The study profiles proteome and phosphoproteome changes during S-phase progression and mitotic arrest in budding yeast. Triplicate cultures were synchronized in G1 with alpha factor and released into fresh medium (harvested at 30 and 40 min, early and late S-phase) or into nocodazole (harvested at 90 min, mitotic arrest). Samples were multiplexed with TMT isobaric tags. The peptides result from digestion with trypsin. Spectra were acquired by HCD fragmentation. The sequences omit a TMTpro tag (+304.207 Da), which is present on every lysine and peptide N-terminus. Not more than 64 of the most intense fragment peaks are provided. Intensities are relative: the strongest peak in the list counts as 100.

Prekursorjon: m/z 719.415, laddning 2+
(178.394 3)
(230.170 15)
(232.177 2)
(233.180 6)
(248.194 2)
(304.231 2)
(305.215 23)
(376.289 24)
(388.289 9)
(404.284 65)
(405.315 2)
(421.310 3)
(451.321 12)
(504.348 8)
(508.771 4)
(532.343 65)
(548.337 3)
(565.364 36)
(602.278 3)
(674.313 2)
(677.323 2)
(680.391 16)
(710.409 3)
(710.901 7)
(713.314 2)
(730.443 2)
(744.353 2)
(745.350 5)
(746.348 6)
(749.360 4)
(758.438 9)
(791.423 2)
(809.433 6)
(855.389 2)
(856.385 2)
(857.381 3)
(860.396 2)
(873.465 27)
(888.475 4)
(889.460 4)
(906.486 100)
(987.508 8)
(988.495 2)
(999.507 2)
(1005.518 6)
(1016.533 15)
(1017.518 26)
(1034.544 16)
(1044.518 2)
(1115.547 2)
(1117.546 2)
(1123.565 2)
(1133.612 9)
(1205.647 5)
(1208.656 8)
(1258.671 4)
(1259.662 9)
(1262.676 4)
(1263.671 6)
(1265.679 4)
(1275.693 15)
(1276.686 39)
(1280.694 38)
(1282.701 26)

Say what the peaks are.
ion	m/z
y1 +K	451.321
y2 +N	565.364
y3 +D	680.391
y4 +E	809.433
y5 +P	906.486
y6 +Q	1034.544
b1 +V	404.284
b2 +Q	532.343
b4 +PE	758.438
b5 +D	873.465
b6 +N	987.508
y2-NH3	548.337
y4-H2O	791.423
y5-H2O	888.475
y5-NH3	889.460
y6-H2O	1016.533
y6-NH3	1017.518
y6-H2O^2	508.771
a1	376.289
a2	504.348
a4	730.443
precursor-H2O^2	710.409
precursor-NH3^2	710.901
cleaved tag	305.215

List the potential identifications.
VQPEDNK [0.99]

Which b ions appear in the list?
b1, b2, b4, b5 and b6.

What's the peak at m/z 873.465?
At m/z 873.465 the ion is b5, which denotes the first 5 residues (VQPED), charge 1+.

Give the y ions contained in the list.
y1, y2, y3, y4, y5 and y6.

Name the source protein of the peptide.
12 kDa heat shock protein (HSP12, P22943), residues 44 to 50.